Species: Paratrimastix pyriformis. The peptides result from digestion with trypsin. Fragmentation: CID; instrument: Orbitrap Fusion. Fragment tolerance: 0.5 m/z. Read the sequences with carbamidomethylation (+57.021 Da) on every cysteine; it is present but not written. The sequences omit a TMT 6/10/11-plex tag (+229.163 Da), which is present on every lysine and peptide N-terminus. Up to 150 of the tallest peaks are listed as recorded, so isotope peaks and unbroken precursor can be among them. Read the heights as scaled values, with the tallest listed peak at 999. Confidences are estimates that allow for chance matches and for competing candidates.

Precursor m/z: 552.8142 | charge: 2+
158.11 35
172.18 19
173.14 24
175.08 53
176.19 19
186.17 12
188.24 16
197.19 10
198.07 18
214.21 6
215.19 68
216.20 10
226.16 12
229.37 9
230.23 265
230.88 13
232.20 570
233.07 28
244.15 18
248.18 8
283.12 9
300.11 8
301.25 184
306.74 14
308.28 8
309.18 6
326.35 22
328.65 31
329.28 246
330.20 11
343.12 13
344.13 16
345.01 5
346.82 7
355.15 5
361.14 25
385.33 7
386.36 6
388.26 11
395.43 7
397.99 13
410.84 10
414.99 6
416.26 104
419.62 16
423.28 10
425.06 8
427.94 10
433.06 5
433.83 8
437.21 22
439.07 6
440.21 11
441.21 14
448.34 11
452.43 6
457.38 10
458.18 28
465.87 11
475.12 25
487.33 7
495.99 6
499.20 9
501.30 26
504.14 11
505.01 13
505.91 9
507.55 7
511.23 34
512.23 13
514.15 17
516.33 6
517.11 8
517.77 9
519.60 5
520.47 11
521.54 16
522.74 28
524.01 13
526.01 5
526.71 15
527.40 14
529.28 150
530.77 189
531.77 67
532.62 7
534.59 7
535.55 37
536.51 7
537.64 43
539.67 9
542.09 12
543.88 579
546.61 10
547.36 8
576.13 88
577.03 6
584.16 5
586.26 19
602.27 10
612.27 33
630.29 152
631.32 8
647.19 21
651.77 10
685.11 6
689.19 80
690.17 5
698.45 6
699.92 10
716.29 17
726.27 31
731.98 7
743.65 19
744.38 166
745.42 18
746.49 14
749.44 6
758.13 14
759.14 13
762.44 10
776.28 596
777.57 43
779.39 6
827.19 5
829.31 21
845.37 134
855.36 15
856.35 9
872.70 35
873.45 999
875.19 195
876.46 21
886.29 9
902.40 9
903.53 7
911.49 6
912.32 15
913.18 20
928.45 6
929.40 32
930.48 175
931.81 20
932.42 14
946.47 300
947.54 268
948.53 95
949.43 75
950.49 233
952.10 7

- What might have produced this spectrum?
  VSLTNEGR
Chance of being right: 99%

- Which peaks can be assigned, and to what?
  873.45 = b6, 776.28 = y7, 543.88 = prec-H2O++, 232.20 = y2, 329.28 = b1, 301.25 = a1, 930.48 = b7, 744.38 = b5, 630.29 = b4, 529.28 = b3, 416.26 = b2, 576.13 = y5, 175.08 = y1, 158.11 = y1-NH3, 511.23 = b3-H2O, 612.27 = b4-H2O, 458.18 = y4-NH3, 501.30 = a3, 475.12 = y4, 361.14 = y3, 745.42 = b5 M+1, 512.23 = b3-H2O M+1, 631.32 = b4 M+1, 577.03 = y5 M+1

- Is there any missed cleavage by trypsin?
  There are none.

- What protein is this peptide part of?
  Endoplasmic reticulum-Golgi intermediate compartment protein 3 (PAPYR_286, A0ABQ8UZP4), residues 120 to 127.